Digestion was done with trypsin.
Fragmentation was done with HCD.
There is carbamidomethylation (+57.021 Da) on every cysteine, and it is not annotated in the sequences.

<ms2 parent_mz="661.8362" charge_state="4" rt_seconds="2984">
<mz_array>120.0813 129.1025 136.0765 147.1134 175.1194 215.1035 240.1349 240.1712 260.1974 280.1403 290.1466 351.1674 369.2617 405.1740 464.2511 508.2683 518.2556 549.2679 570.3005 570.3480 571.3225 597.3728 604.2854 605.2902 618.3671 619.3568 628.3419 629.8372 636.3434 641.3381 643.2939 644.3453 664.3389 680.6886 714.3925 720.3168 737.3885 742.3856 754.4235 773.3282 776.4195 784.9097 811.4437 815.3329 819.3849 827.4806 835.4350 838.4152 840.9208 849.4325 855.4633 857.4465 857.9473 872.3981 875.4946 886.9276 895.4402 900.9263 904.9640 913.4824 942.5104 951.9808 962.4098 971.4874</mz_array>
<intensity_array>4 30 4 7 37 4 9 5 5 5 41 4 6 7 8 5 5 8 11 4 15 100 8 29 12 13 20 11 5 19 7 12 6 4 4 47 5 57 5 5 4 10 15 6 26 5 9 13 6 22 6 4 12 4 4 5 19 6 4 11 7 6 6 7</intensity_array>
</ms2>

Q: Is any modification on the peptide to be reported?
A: No, there is none to report.

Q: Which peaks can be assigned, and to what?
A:
175.1194  y(1) +R
290.1466  y(2) +D
405.1740  y(3) +D
518.2556  y(4) +I
605.2902  y(5) +S
720.3168  y(6) +D
819.3849  y(7) +V
737.3885  y(12)++
838.4152  y(14)++ +SD
895.4402  y(15)++ +N
951.9808  y(16)++ +I
369.2617  b(3) +RLV
571.3225  b(5) +SD
628.3419  b(6) +G
742.3856  b(7) +N
855.4633  b(8) +I
664.3389  b(12)++
784.9097  b(14)++ +IQ
849.4325  b(15)++ +E
913.4824  b(16)++ +K
680.6886  b(18)+++ +VD
886.9276  y(15)-NH3++
840.9208  b(15)-NH3++
904.9640  b(16)-NH3++
714.3925  a(7)
827.4806  a(8)
215.1035  VD internal

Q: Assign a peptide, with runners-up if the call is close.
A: RLVSDGNINSDRIQEKVDSIDDR
Reliability: 99%

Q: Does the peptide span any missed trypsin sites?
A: 3 in total, after R1, R12 and K16.

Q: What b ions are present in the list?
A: b3, b5, b6, b7, b8, b12, b14, b15, b16 and b18.

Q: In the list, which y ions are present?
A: y1, y2, y3, y4, y5, y6, y7, y12, y14, y15 and y16.